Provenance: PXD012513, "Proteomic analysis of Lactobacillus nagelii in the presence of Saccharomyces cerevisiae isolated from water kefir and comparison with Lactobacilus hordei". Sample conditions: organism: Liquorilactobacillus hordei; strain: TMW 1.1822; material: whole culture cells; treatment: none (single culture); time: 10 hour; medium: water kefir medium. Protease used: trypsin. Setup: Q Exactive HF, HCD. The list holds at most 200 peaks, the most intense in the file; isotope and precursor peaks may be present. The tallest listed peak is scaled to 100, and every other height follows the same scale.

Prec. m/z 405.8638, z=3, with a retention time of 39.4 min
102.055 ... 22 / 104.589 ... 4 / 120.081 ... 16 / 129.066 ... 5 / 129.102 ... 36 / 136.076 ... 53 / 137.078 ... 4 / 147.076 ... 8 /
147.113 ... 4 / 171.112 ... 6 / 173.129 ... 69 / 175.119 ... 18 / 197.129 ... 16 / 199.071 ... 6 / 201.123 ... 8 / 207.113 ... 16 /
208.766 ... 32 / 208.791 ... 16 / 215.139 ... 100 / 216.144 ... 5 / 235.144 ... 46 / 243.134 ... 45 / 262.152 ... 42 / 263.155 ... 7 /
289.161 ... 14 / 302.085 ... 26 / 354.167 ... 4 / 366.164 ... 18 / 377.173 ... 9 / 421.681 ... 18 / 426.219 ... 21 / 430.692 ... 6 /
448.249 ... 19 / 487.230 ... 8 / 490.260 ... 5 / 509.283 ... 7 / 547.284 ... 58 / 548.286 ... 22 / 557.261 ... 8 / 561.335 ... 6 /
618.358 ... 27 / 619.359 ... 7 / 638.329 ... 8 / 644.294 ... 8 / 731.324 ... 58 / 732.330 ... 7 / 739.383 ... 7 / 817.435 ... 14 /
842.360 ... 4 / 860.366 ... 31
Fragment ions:
y1: 175.119
y2: 289.161
y3: 426.219
y4: 557.261
y5: 644.294
y6: 731.324
y6²⁺: 366.164
y7: 860.366
y7²⁺: 430.692
y8²⁺: 487.230
b2: 243.134
y7-H2O: 842.360
y7-H2O²⁺: 421.681
a2: 215.139
E immonium: 102.055
a2 iso1: 216.144
y6 iso1: 732.330
Proposed sequence: LEIESSMHNR
Reliability: confident, 99%
PTMs: none
Calculated mass: 1214.5714 Da
Error: -1.5 ppm
Matched intensity: 39%
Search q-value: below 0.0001
Source protein: Polyphosphate kinase (ppk, A0A3S6QNH4)
Protein positions: 262-271
Taxon: Liquorilactobacillus hordei
Observed mass: 1214.570 Da